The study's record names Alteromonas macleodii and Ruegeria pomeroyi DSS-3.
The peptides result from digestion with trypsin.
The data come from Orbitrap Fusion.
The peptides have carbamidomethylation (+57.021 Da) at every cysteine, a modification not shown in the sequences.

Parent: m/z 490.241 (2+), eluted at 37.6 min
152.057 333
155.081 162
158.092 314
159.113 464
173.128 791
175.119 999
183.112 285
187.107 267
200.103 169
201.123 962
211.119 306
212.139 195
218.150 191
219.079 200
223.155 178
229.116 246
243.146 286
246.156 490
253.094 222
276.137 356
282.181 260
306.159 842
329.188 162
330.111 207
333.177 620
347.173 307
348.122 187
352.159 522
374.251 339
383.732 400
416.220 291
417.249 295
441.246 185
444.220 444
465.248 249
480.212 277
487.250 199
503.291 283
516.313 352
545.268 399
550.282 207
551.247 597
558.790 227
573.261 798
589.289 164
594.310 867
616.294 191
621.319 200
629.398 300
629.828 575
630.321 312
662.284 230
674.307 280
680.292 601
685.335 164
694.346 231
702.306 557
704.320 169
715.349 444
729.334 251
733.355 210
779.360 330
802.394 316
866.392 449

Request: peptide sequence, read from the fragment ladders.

The precursor is at m/z 490.241, its charge is 2+, and its neutral mass is 978.467 Da.

Reading the y ions from the C-terminus, with water plus a proton (19.018) as the start:
y(n) 333.177: +314.159 = a gap that could be K + W
y(n) 480.212: +147.035 = M(+15.99)
y(n) 551.247: +71.035 = A
y(n) 680.292: +129.045 = E
y(n) 779.360: +99.068 = V
y(n) 866.392: +87.032 = S
Difference between MH+ and the last y ion: 113.08 = L/I

So far the sequence reads LSVEAM(ox)(314.159 Da), with masses in place of the unread parts. Read L as L or I.

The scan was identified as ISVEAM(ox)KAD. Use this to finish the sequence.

- KAD: calculated 314.159, observed 314.159
Peptide mass: 978.469 Da (calculated).

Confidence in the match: 99%
Peak assignments: b2 201.12 | a2 173.13 | y3 333.18 | y6 680.29 | y5 551.25 | y8 866.39 | y7 779.36 | y8-CH4SO 802.39 | internal AM(ox)K 347.17 | b2-H2O 183.11 | y4 480.21 | b3-H2O 282.18 | y6-H2O 662.28 | internal EAM(ox)-H2O 330.11 | y5-CH4SO 487.25 | y6-CH4SO 616.29 | internal EAM(ox) 348.12